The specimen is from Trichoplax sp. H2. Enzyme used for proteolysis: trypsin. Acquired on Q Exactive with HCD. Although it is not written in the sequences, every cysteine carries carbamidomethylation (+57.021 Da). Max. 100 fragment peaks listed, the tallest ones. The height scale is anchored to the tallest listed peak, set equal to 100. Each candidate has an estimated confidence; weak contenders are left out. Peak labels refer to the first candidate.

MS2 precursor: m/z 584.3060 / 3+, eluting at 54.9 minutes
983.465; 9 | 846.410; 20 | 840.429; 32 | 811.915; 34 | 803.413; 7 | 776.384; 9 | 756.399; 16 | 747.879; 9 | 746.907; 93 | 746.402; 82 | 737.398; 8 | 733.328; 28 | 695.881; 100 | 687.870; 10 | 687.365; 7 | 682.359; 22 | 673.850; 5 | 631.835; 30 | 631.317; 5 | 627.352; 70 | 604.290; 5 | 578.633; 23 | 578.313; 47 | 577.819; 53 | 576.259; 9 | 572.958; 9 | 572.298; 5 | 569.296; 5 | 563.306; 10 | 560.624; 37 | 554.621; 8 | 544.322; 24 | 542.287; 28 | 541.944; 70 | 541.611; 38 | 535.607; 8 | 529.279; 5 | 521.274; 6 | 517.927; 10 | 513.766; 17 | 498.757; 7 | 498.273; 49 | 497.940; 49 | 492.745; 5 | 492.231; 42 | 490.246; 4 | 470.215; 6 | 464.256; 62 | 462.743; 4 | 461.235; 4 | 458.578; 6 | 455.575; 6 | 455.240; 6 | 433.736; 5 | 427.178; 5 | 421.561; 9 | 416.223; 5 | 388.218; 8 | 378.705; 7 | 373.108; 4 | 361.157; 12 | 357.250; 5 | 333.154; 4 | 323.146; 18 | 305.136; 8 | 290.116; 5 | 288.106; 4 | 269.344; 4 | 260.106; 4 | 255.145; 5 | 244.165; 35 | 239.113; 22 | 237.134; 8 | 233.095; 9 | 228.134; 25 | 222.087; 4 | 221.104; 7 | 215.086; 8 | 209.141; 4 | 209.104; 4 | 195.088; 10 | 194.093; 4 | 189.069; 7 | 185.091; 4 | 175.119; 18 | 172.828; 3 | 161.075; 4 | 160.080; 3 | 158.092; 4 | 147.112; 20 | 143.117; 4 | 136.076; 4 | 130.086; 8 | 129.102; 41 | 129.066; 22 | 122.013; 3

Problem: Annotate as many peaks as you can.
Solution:
- 147.112: y1 +K
- 388.218: y4 +PGS
- 544.322: y5 +R
- 756.399: y7 +PD
- 378.705: y7 2+
- 521.274: y9 2+ +RE
- 577.819: y10 2+ +L
- 627.352: y11 2+ +V
- 695.881: y12 2+ +H
- 746.402: y13 2+ +T
- 497.940: y13 3+
- 811.915: y14 2+ +M
- 840.429: y15 2+ +G
- 560.624: y15 3+
- 129.066: b2 +AG
- 260.106: b3 +M
- 361.157: b4 +T
- 433.736: b8 2+
- 604.290: b11 2+ +EPD
- 129.102: y1-H2O
- 130.086: y1-NH3
- 569.296: y10-NH3 2+
- 687.365: y12-NH3 2+
- 737.398: y13-H2O 2+
- 803.413: y14-NH3 2+
- 578.633: prec-NH3 3+
- 290.116: int GMT
- 427.178: int GMTH
- 498.273: y13 3+ M+1
- 687.870: y12-NH3 2+ M+1
- 746.907: y13 2+ M+1

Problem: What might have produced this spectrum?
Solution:
  AGMTHVLREPDRPGSK, probability 0.99